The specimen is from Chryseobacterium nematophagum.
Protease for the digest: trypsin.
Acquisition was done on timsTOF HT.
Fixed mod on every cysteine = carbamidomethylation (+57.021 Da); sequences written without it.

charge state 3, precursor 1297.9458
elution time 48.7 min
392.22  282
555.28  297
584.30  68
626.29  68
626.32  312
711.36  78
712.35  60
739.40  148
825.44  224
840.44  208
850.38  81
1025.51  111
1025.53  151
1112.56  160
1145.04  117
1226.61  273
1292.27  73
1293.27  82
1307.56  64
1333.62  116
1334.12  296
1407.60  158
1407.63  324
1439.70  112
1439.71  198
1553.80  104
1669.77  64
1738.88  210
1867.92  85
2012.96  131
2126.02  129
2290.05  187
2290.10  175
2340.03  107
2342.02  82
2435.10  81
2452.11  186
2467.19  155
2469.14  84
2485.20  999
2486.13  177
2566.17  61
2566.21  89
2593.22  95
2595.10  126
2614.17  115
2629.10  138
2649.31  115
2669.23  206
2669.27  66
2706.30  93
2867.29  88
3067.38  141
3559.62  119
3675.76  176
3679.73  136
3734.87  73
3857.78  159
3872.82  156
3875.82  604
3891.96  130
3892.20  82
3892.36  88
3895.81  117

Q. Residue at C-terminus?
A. Lysine, K.

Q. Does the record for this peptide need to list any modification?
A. The answer is no.

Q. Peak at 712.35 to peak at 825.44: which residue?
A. The observed gap, 113.09, agrees with the residue mass of leucine or isoleucine (L/I), 113.08.

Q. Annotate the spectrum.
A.
392.22  y4
555.28  y5
584.30  b6
626.32  y6
711.36  y14-18^2+
712.35  b8
739.40  y7
825.44  b9
840.44  y8
1025.53  y10
1112.56  y11
1145.04  y21^2+
1226.61  y12
1292.27  precursor-17^3+
1407.63  b14
1439.71  y14
1738.88  y16
1867.92  y17
2126.02  y20
2340.03  b22
2435.10  b23-18
2467.19  y23-18
2485.20  y23
2867.29  b27
3067.38  y28

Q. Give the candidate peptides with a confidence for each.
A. TVAPQSGAIDCSGYPVYNGSEWLNVNSGQTLAYSGTK - secure, 99%